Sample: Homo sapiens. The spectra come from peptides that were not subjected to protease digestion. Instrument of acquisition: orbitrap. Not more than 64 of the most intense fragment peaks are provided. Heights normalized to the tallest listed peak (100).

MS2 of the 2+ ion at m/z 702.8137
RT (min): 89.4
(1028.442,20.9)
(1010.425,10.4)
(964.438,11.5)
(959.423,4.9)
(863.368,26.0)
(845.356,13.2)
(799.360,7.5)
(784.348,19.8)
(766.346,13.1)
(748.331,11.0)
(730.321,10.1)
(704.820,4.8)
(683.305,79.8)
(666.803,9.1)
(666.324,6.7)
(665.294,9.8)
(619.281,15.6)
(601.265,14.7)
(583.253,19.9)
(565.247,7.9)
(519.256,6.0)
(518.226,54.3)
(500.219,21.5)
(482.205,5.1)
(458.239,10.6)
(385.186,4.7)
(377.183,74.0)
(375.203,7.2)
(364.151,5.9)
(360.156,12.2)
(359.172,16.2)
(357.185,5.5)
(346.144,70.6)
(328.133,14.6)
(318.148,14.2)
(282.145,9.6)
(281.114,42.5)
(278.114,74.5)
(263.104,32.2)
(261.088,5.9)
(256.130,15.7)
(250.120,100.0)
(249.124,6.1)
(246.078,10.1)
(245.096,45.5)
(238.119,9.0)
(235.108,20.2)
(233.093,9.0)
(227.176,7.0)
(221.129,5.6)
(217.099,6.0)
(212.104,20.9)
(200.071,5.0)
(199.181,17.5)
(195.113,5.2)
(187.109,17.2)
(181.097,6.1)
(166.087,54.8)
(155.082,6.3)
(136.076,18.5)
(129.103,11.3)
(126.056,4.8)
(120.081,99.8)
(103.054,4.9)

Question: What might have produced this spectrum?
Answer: NYVPM(ox)TPGTFDF
Probability: 0.99

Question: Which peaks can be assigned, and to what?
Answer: Imm-F 120.08; Imm-Y 136.08; PG internal 155.08; y1 166.09; TF-CO internal 221.13; TPG-H2O internal 238.12; PM(ox) internal 245.10; TF internal 249.12; a2 250.12; TPG internal 256.13; b2-NH3 261.09; y2-H2O 263.10; b2 278.11; y2 281.11; PM(ox)T-H2O internal 328.13; PM(ox)T internal 346.14; b3-H2O 359.17; b3-NH3 360.16; TFD internal 364.15; b3 377.18; PM(ox)TPG internal 500.22; PGTFD internal 518.23; PM(ox)TPGT internal 601.27; y6-H2O 665.29; y6 683.31; y7-H2O 766.35; y7 784.35; b9-H2O 959.42; y9-CH4SO 964.44; y9-H2O 1010.43; y9 1028.44

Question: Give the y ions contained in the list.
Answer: y1, y2, y6, y7 and y9.